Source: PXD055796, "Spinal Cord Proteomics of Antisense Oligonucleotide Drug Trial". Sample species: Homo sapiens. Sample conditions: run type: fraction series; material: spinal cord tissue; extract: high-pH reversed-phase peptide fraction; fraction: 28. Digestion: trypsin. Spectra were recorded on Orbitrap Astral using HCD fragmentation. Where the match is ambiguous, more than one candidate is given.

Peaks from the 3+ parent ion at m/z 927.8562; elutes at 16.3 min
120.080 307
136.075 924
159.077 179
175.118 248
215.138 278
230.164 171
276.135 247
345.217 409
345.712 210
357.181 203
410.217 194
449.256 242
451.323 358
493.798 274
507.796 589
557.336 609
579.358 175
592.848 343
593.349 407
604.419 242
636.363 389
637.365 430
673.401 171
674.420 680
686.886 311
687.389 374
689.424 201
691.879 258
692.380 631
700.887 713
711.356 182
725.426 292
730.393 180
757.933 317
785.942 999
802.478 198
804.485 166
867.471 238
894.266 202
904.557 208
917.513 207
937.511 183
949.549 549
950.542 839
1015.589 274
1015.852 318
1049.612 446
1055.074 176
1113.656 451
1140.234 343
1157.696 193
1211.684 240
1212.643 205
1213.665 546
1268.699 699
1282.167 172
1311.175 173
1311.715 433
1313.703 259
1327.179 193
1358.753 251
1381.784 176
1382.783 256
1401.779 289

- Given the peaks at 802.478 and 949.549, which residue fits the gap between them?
  Gap 147.071: phenylalanine (F), residue mass 147.068.

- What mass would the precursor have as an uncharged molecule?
  It comes to 2780.547 Da, via (m/z − 1.00728) × 3.

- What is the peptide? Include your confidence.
  (tmtpro)-LRDPEVVASELGYVFQAITLTR, probability 99%

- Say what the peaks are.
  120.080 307 immonium F
136.075 924 immonium Y
159.077 179 int AS
175.118 248 y1
215.138 278 int IT
230.164 171 unassigned
276.135 247 int FQ
345.217 409 b3++
345.712 210 unassigned
357.181 203 unassigned
410.217 194 unassigned
449.256 242 b5-H2O++
451.323 358 unassigned
493.798 274 unassigned
507.796 589 b6++
557.336 609 b7++
579.358 175 unassigned
592.848 343 b8++
593.349 407 b8++ isotope
604.419 242 unassigned
636.363 389 b9++
637.365 430 unassigned
673.401 171 unassigned
674.420 680 y6
686.886 311 unassigned
687.389 374 unassigned
689.424 201 b3
691.879 258 b10-H2O++
692.380 631 b10-NH3++
700.887 713 b10++
711.356 182 unassigned
725.426 292 unassigned
730.393 180 unassigned
757.933 317 unassigned
785.942 999 b12++
802.478 198 y7
804.485 166 unassigned
867.471 238 b13++
894.266 202 unassigned
904.557 208 unassigned
917.513 207 unassigned
937.511 183 unassigned
949.549 549 y8
950.542 839 unassigned
1015.589 274 unassigned
1015.852 318 unassigned
1049.612 446 unassigned
1055.074 176 unassigned
1113.656 451 b7
1140.234 343 unassigned
1157.696 193 unassigned
1211.684 240 y10
1212.643 205 unassigned
1213.665 546 unassigned
1268.699 699 y11
1282.167 172 unassigned
1311.175 173 unassigned
1311.715 433 unassigned
1313.703 259 unassigned
1327.179 193 unassigned
1358.753 251 unassigned
1381.784 176 y12
1382.783 256 y12 isotope
1401.779 289 unassigned